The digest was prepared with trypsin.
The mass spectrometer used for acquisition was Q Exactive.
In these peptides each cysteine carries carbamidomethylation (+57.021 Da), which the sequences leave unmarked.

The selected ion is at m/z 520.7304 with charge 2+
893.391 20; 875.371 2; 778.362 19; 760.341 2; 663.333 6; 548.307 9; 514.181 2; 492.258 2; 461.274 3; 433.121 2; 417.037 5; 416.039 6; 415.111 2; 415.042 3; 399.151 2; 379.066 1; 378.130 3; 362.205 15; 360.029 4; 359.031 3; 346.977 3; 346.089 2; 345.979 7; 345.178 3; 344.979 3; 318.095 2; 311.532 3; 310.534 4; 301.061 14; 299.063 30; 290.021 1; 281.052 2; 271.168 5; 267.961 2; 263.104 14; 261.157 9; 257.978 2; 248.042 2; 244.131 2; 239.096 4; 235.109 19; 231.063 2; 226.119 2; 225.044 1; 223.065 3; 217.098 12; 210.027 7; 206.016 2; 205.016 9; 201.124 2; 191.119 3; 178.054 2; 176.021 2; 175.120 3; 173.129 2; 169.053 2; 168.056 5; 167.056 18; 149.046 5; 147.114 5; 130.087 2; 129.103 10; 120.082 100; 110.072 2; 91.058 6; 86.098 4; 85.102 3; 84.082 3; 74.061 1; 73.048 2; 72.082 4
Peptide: FDDDSVTNK
Reliability: firm
Not ruled out: nothing close
Elemental formula: C43H65N11O19 | Calculated mass: 1039.4458 Da | Precursor error: +0.4 ppm | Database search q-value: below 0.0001 | Neutral mass: 1039.446 Da
Ions assigned:
m/z 72.082: immonium V
m/z 74.061: immonium T
m/z 84.082: immonium K-NH3
m/z 120.082: immonium F
m/z 129.103: y1-H2O
m/z 130.087: y1-NH3
m/z 147.114: y1
m/z 173.129: VT-CO internal
m/z 201.124: VT internal
m/z 231.063: DD internal
m/z 235.109: a2
m/z 244.131: y2-NH3
m/z 261.157: y2
m/z 263.104: b2
m/z 318.095: DDS internal
m/z 345.178: y3-NH3
m/z 346.089: DDD internal
m/z 362.205: y3
m/z 378.130: b3
m/z 433.121: DDDS internal
m/z 461.274: y4
m/z 548.307: y5
m/z 663.333: y6
m/z 778.362: y7
m/z 875.371: y8-H2O
m/z 893.391: y8